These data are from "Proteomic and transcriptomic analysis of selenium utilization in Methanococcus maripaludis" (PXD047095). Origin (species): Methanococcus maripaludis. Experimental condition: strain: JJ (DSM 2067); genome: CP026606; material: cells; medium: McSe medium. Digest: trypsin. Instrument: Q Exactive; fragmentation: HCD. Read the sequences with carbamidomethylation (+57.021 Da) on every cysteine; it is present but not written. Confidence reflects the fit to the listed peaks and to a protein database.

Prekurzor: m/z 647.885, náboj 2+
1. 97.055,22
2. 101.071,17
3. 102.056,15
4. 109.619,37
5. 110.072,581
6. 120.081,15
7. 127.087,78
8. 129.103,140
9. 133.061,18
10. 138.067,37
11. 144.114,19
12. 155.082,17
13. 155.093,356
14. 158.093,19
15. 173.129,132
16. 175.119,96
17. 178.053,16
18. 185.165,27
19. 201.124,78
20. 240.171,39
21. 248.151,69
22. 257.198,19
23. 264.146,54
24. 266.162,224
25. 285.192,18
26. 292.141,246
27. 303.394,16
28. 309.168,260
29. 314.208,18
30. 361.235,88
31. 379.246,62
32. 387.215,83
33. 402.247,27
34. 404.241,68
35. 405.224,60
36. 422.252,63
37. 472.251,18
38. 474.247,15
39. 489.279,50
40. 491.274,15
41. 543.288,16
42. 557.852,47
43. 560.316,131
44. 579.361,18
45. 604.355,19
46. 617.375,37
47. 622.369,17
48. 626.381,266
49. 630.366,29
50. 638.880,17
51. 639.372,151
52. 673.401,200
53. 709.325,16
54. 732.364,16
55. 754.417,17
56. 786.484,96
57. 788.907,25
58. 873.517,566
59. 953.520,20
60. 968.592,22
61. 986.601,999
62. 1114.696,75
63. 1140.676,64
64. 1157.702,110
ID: HK[+43.0058]ISIIASGGIR
Probability correct: 85%
Modifications: carbamylation on K2 | Molecular formula: C56H99N19O16 | Matched intensity: 67%
Matched peaks: 175.12 [y1] | 402.25 [y4] | 489.28 [y5] | 560.32 [y6] | 673.40 [y7] | 786.48 [y8] | 873.52 [y9] | 986.60 [y10] | 1157.70 [y11] | 309.17 [b2] | 422.25 [b3] | 622.37 [b5] | 158.09 [y1-NH3] | 472.25 [y5-NH3] | 543.29 [y6-NH3] | 968.59 [y10-H2O] | 1140.68 [y11-NH3] | 292.14 [b2-NH3] | 404.24 [b3-H2O] | 405.22 [b3-NH3] | 491.27 [b4-H2O] | 604.36 [b5-H2O] | 638.88 [p-H2O^2] | 639.37 [p-NH3^2] | 173.13 [internal IS-CO] | 201.12 [internal IS] | 257.20 [internal K[+43.0058]I-CO] | 285.19 [internal K[+43.0058]I] | 314.21 [internal ISI] | 110.07 [imm H]